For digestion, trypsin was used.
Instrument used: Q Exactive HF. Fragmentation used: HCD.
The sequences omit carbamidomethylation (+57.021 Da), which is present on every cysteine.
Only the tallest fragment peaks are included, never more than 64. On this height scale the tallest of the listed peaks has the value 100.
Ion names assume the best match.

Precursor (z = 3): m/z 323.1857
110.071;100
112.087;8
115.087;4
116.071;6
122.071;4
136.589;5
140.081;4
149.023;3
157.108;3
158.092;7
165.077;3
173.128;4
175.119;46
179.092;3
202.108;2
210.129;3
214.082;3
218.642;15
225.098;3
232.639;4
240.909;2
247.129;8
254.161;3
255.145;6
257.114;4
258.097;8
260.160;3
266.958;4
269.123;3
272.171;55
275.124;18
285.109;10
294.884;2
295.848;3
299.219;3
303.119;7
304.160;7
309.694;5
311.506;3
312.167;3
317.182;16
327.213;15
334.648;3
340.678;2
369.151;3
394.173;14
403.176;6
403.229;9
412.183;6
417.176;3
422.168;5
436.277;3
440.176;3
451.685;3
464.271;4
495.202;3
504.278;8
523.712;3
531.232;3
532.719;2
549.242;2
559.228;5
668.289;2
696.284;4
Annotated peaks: 175.119 (y1), 304.160 (y2), 403.229 (y3), 504.278 (y4), 327.213 (b3), 464.271 (b4), 232.639 (b4²⁺), 157.108 (y1-H2O), 158.092 (y1-NH3), 312.167 (y5-H2O²⁺), 340.678 (y6-H2O²⁺), 299.219 (a3), 436.277 (a4), 317.182 (p-H2O³⁺), 110.071 (imm(H)), 112.087 (imm(R-NH3))
Suggested sequence: RIGHTVER, 0.99
PTMs: none
Chemical formula: C40H70N16O12
Calculated mass: 966.5359 Da
Intensity explained: 46%
Bond coverage: 5 of 7
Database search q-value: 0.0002
Residues whose order the peaks leave open: R1-G3